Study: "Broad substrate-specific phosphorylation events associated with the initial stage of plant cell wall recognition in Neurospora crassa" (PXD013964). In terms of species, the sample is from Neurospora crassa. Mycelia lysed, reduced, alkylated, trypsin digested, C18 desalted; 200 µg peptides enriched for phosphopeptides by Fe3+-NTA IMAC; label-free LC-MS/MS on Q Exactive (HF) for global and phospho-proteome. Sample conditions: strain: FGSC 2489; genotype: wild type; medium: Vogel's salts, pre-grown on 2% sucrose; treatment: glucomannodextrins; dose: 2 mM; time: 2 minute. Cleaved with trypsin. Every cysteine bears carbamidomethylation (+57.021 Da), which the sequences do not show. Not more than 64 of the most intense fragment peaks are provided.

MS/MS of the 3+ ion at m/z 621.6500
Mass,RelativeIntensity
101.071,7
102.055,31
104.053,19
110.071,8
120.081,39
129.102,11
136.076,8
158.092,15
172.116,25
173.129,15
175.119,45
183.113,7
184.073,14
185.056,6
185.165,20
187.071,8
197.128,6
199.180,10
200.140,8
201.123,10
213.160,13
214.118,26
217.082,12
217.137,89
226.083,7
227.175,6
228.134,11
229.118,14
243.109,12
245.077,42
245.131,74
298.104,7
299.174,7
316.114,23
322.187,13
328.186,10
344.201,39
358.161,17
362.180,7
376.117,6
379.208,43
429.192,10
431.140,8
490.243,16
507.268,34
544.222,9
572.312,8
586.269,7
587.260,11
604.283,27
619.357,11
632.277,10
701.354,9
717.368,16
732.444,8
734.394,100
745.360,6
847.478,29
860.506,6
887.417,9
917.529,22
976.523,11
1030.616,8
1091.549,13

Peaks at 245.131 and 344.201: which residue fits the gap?
The observed gap, 99.070, agrees with the residue mass of valine (V), 99.068.

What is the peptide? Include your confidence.
MLVLDEADELLNQGFR (confident, 99%)

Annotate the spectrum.
101.071 Q immonium, 102.055 E immonium, 104.053 M immonium, 120.081 F immonium, 158.092 y1-NH3, 175.119 y1, 185.165 int. LV-CO, 187.071 int. AD, 199.180 int. LL-CO, 200.140 int. LN-CO, 201.123 int. LD-CO, 213.160 int. LV, 217.082 int. DE-CO, 217.137 a2, 227.175 int. LL, 228.134 int. LN, 229.118 int. LD, 243.109 int. NQ, 245.077 int. DE, 245.131 b2, 298.104 int. DEA-H2O, 316.114 int. DEA, 322.187 y2, 328.186 int. VLD, 344.201 b3, 358.161 int. LDE, 362.180 y3-NH3, 379.208 y3, 431.140 int. DEAD, 490.243 y4-NH3, 507.268 y4, 572.312 b5, 604.283 y5-NH3, 701.354 b6, 717.368 y6-NH3, 734.394 y6, 847.478 y7, 887.417 b8, 976.523 y8, 1091.549 y9

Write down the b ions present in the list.
b2, b3, b5, b6 and b8.

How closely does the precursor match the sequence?
The computed m/z is 621.6487; the error is therefore +2.0 ppm.

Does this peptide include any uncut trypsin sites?
No missed sites.